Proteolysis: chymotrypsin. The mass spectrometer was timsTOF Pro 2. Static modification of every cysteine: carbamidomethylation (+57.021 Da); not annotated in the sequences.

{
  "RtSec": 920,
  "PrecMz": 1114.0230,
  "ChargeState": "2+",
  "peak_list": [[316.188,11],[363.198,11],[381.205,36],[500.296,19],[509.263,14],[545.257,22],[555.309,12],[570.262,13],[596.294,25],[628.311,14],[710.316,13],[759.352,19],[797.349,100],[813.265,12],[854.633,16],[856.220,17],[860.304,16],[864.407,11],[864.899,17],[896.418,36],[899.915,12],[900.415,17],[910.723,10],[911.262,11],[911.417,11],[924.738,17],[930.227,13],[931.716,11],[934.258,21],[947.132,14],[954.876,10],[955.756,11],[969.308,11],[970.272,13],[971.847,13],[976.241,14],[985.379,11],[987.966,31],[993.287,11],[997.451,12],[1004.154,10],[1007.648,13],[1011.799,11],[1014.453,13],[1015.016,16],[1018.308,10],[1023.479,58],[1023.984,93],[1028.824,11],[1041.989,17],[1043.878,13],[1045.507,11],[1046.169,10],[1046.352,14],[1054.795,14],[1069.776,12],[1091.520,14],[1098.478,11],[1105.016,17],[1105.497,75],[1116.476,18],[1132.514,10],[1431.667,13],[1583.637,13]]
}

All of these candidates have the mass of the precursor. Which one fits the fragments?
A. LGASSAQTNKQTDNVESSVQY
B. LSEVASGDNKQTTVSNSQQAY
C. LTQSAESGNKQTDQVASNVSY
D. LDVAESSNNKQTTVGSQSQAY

B. In terms of matched b and y ions, the counts are 1 for A, 10 for B, 1 for C and 2 for D.

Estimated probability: 0.99
Explained peaks: 710.316 -> y6 | 797.349 -> y7 | 896.418 -> y8 | 997.451 -> y9 | 1098.478 -> y10 | 864.407 -> y16^2+ | 899.915 -> y17^2+ | 759.352 -> b8 | 987.966 -> b19^2+ | 1023.479 -> b20^2+ | 1014.453 -> b20-H2O^2+ | 1015.016 -> b20-NH3^2+ | 1105.016 -> precursor-H2O^2+ | 1105.497 -> precursor-NH3^2+ | 864.899 -> y16^2+ 13C | 900.415 -> y17^2+ 13C | 1023.984 -> b20^2+ 13C